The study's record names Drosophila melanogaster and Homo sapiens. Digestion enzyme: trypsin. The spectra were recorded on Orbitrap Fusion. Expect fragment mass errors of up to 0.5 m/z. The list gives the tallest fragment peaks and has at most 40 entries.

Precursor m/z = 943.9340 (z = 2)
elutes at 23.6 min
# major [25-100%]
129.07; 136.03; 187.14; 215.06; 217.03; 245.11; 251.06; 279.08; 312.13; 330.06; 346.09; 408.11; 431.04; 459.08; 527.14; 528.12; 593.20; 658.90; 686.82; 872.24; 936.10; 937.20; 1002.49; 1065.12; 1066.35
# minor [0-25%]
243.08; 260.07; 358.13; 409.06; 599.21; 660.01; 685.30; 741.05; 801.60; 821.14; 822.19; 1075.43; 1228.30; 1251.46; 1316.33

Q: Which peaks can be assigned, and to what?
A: 260.07 [y2+] | 593.20 [y5+] | 821.14 [y7+] | 1228.30 [y10+] | 215.06 [b2+] | 330.06 [b3+] | 459.08 [b4+] | 129.07 [y1-H2O+] | 243.08 [y2-NH3+] | 312.13 [b3-H2O+] | 187.14 [a2+] | 136.03 [Y immonium]

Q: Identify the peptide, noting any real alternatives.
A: ITDEISYEDVEM[Oxidation]GELK, very high, 99%

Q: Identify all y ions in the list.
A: y2, y5, y7 and y10.

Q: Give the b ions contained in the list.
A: b2, b3 and b4.

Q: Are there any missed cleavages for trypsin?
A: No site was missed.

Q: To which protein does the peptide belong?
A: Integrator complex subunit 4 (IntS4, Q9W3E1, Drosophila melanogaster), residues 114 to 129.